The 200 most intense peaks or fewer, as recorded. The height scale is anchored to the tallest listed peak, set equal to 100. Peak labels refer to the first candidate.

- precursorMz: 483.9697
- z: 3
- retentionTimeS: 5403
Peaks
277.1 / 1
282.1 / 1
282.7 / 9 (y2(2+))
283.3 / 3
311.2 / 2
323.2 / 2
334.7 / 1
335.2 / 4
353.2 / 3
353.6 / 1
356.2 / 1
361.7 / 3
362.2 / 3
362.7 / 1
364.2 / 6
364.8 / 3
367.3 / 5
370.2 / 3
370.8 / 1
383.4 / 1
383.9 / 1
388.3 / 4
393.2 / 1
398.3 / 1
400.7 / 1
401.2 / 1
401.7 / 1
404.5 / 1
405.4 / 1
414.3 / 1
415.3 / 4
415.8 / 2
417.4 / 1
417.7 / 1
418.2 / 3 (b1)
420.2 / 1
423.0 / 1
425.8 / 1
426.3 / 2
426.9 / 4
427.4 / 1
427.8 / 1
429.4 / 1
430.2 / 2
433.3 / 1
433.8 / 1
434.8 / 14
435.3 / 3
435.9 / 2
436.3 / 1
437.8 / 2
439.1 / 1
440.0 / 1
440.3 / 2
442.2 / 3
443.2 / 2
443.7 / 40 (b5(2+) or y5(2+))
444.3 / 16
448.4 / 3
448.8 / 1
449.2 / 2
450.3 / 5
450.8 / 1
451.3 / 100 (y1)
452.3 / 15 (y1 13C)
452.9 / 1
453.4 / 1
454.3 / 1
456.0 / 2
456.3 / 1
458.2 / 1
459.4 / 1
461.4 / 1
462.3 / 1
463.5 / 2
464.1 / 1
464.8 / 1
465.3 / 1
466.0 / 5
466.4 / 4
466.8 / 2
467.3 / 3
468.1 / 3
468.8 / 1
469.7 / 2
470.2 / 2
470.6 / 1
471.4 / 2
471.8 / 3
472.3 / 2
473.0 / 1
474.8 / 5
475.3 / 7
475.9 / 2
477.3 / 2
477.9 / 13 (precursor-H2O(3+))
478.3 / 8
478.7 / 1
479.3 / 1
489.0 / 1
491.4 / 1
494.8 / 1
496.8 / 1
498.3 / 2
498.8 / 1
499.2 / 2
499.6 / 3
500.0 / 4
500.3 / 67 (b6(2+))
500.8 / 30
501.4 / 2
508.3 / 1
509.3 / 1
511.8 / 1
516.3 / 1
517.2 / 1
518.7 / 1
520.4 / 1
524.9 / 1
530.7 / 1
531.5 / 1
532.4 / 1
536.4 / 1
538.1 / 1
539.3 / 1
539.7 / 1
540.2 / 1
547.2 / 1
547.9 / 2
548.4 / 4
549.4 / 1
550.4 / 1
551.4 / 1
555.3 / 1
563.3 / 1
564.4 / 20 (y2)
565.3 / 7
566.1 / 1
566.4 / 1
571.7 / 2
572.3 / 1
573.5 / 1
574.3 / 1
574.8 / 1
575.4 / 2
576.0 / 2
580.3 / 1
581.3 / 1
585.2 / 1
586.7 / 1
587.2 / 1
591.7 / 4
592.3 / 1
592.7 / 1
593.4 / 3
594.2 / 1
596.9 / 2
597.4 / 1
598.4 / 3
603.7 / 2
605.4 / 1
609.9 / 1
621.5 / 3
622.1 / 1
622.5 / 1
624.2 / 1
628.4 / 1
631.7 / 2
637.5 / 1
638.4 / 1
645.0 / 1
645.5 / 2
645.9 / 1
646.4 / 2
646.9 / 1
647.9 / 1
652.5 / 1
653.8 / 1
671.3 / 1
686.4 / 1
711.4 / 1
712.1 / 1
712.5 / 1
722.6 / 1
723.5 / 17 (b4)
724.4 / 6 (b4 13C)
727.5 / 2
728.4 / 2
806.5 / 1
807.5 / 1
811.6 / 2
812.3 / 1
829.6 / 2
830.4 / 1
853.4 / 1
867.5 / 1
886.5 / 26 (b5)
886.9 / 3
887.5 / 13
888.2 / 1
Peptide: [TMTpro]-IFSAYIK[TMTpro], probability 0.95
Theoretical neutral mass: 1448.8888 Da
Matched intensity: 45%
Organism: Homo sapiens
Order taken from the database: F2-A4

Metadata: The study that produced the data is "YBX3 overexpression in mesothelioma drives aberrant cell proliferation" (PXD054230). Species sampled: Homo sapiens. Recorded for this sample: material: cultured cells; mixed conditions: mesothelioma patient-derived cell lines 7T, 8T, 13T and healthy primary control cells. Enzymatic digestion was performed using trypsin. Run on Orbitrap Fusion Lumos, fragmented with CID. Fragment m/z values are accurate only to about 0.5.